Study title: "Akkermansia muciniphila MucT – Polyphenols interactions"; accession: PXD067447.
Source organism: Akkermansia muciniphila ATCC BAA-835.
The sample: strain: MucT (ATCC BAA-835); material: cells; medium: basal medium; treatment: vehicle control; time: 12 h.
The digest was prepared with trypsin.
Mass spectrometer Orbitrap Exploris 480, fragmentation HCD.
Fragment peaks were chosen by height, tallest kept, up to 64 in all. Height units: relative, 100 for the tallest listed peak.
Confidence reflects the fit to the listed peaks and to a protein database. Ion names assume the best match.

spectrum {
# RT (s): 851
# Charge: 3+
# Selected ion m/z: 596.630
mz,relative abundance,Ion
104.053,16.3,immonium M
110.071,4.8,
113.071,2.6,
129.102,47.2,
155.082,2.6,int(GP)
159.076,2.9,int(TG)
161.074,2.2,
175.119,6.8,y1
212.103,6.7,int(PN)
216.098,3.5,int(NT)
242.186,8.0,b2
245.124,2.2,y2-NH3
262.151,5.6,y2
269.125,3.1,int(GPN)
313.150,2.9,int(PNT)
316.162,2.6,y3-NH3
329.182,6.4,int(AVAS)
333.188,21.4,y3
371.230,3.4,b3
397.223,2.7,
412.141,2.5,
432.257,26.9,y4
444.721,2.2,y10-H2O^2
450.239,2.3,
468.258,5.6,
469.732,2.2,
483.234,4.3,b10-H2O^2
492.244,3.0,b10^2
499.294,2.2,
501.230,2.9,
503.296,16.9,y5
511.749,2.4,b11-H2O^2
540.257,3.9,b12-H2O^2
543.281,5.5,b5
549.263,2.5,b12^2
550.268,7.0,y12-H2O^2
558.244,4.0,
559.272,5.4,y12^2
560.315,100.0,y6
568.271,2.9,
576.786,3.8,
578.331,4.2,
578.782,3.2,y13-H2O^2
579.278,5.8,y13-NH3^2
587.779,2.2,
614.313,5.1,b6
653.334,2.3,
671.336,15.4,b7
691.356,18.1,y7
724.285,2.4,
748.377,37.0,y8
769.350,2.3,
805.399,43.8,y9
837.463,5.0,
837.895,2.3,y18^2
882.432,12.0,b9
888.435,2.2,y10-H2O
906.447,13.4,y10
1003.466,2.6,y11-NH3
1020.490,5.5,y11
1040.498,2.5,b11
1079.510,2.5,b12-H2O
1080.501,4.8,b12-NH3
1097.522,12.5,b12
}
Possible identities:
- LKEGDAGPNTGGMGAVASR	near certain
Modifications: none; Elemental formula: C72H122N24O27S; Calculated mass: 1786.8632 Da; Intensity explained: 81%; Backbone bonds with an ion: 17 of 18; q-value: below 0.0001; Precursor neutral mass: 1786.868 Da